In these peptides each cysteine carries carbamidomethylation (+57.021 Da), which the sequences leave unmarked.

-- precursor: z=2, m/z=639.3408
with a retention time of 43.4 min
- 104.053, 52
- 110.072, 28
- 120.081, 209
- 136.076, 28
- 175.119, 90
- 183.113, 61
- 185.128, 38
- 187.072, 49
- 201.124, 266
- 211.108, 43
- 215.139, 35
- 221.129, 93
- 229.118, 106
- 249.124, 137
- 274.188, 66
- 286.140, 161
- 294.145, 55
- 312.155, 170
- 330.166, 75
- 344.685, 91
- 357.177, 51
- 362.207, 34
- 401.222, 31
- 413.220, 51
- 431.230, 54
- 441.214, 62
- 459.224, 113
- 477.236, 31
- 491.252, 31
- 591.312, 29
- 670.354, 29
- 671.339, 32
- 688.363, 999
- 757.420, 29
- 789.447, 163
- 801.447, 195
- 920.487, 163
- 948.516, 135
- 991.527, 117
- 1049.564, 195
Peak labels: Imm-F = 120.081; y1 = 175.119; a2 = 201.124; b2-H2O = 211.108; internal TF-CO = 221.129; b2 = 229.118; internal TF = 249.124; y2 = 274.188; b3-H2O = 312.155; b3 = 330.166; y6²⁺ = 344.685; internal TFL = 362.207; b4-H2O = 459.224; b4 = 477.236; y5 = 591.312; y6-H2O = 670.354; y6-NH3 = 671.339; y6 = 688.363; y7 = 801.447; y8 = 948.516; y9 = 1049.564
First choice: EVTFLPTSEVR, 99%
Modified residues: none | Mass error: +0.6 ppm | Backbone bonds with an ion: 7 of 10 | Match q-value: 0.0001 | Protein match: Pyocin immunity protein (GPY51_15740, A0A6L9JR32) | Species: Photorhabdus laumondii | Measured neutral mass: 1276.667 Da | Residues whose order the peaks leave open: E1-V2, T7-E9
Probable co-eluting peptide: ADVAMTGEITLR (2+), giving b2 = 187.072; b3 = 286.140; b4 = 357.177; y7 = 789.447; y8 = 920.487; y9 = 991.527

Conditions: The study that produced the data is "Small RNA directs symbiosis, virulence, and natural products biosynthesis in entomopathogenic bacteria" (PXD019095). Sample source (organism): Photorhabdus laumondii. Digestion enzyme: trypsin. Spectra were acquired on Q Exactive.